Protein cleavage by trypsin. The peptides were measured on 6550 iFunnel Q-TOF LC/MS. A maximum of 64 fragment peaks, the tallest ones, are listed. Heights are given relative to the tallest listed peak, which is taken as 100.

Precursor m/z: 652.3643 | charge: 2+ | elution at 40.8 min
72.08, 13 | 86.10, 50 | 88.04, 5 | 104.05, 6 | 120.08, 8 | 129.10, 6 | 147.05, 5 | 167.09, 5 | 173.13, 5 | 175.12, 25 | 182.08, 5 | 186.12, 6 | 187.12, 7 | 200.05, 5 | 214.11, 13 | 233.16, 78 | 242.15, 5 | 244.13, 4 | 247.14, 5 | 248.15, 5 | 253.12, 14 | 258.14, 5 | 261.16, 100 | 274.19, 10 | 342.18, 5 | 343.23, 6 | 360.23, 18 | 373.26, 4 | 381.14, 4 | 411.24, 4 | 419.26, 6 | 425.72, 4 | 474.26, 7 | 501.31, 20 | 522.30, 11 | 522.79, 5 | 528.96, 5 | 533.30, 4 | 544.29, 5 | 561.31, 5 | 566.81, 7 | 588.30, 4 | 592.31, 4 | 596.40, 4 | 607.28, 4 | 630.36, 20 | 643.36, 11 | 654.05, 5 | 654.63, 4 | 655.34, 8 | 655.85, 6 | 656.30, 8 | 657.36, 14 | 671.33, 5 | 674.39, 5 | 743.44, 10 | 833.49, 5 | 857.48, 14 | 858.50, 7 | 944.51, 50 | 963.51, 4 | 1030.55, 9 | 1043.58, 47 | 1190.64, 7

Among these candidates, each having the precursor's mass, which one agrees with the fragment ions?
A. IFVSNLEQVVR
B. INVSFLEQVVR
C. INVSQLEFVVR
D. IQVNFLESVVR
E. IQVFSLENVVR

The peptide is IFVSNLEQVVR (A).

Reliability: fairly high, 90%
Identified fragments: imm. V = 72.08, imm. L/I = 86.10, imm. F = 120.08, y1 = 175.12, a2 = 233.16, b2 = 261.16, y2 = 274.19, b3 = 360.23, y3 = 373.26, y4 = 501.31, y9^2 = 522.30, b5 = 561.31, y5 = 630.36, prec-H2O^2 = 643.36, b6-NH3 = 657.36, b6 = 674.39, y6 = 743.44, y7 = 857.48, y8 = 944.51, b9 = 1030.55, y9 = 1043.58, y10 = 1190.64